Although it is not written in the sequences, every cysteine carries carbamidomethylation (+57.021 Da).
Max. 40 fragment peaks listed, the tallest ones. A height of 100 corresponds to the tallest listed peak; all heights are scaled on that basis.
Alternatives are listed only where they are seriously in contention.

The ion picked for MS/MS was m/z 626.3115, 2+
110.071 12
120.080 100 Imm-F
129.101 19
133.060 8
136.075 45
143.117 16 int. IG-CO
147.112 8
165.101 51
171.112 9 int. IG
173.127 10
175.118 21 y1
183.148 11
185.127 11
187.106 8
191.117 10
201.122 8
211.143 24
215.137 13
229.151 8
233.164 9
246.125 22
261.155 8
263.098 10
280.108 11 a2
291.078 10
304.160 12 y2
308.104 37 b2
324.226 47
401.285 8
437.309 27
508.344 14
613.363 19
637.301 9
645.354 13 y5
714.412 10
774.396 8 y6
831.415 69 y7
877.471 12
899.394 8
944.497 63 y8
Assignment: FCIGEVLEER
Probability correct: 90%
Modifications: only the fixed ones
Elemental formula: C54H86N14O18S
Calculated monoisotopic mass: 1250.5965 Da
Cleavages seen: 6 of 9
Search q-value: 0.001
Measured neutral mass: 1250.608 Da
Specificity: one end was not made by the enzyme
Order not shown by the fragments: F1-C2, V6-E8

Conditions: Sample conditions: organism: human gut metagenome; material: feces (ex vivo cultured gut microbiota). Protease used: trypsin. The spectra come from Orbitrap Exploris 480, and fragmentation was by HCD.